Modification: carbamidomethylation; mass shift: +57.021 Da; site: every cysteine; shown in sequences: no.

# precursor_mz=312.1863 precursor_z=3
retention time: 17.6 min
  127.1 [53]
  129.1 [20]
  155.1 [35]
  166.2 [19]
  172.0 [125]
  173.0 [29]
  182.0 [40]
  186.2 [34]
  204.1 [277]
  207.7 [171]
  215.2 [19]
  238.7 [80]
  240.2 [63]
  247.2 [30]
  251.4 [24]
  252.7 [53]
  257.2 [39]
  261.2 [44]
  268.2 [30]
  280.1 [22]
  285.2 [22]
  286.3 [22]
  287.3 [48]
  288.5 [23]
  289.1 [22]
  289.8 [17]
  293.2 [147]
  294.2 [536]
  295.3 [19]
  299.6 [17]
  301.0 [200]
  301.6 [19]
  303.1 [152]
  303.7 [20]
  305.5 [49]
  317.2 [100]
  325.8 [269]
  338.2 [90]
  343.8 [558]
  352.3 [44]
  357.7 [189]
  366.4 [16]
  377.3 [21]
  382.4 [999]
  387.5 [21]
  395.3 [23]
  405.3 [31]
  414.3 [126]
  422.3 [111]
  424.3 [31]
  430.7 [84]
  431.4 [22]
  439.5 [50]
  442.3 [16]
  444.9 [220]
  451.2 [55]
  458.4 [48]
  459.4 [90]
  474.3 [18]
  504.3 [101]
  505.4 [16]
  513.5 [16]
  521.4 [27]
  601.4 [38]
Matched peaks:
172.0 b2
204.1 y2
207.7 y4^2+
261.2 b5^2+
285.2 b3
293.2 y8^3+
317.2 y3
325.8 y6^2+
382.4 y7^2+
414.3 y4
422.3 b4
439.5 y8^2+
504.3 b5-NH3
505.4 b5-NH3 isotope
521.4 b5
Suggested sequence: GNIHVPIGK
Estimated confidence: firm, 99%
Also possible: nothing close
Modified residues: none | Elemental formula: C42H71N13O11 | Share of listed intensity explained: 43% | Backbone bonds with an ion: 7 of 8 | Protein's organism: Bacillus subtilis | Neutral mass: 933.537 Da | Cleavage: one end was not made by the enzyme | Order taken from the database: G8-K9

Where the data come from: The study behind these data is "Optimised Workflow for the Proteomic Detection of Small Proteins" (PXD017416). The sample under study is from Bacillus subtilis subsp. subtilis str. 168. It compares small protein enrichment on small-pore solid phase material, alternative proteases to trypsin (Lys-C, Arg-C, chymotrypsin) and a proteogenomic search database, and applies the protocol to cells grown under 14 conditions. Experimental condition: strain: 168 trp+; material: cells (intracellular proteins); extract: Lys-C digest; method: LTQ Orbitrap Elite, CID. Proteins were cut into peptides with trypsin. Which fragmentation method? CID. The fragment scans are low resolution (about ±0.5 m/z).